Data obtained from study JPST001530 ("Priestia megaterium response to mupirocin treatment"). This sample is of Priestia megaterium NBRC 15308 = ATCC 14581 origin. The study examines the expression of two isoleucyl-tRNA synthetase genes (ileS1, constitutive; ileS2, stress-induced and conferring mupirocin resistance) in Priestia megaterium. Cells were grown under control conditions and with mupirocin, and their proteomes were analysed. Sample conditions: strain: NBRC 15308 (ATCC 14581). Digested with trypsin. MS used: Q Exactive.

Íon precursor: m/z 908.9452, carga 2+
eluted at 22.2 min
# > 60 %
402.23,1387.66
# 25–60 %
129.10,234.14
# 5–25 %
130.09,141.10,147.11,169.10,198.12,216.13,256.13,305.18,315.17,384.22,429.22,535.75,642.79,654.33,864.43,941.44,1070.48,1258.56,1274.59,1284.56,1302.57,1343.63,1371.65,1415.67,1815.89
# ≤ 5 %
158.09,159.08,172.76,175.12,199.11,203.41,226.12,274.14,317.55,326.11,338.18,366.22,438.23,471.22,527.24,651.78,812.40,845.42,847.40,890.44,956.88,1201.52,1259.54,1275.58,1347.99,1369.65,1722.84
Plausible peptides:
- TGRNPQTGEEMTIPASK - secure
Mods: none | Calculated mass: 1815.8785 Da | Error: -1.5 ppm | Share of listed intensity explained: 79% | Bonds covered: 13 of 16 | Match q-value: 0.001 | Neutral mass: 1815.876 Da | Stretches of unproven order: T1-G2, P5-Q6, T7-G8
Assignments: 129.10 -> y1-H2O; 130.09 -> y1-NH3; 141.10 -> int(PA-CO); 147.11 -> y1; 159.08 -> b2; 169.10 -> int(PA); 198.12 -> int(PQ-CO); 216.13 -> y2-H2O; 226.12 -> int(PQ); 234.14 -> y2; 256.13 -> int(PAS); 305.18 -> y3; 315.17 -> b3; 384.22 -> y4-H2O; 402.23 -> y4; 429.22 -> b4; 471.22 -> b9++; 527.24 -> b10-NH3++; 535.75 -> b10++; 642.79 -> b12-H2O++; 651.78 -> b12++; 654.33 -> b6; 812.40 -> b8; 941.44 -> b9; 1070.48 -> b10; 1201.52 -> b11; 1274.59 -> y12-NH3; 1284.56 -> b12-H2O; 1302.57 -> b12; 1371.65 -> y13-NH3; 1387.66 -> a13; 1415.67 -> b13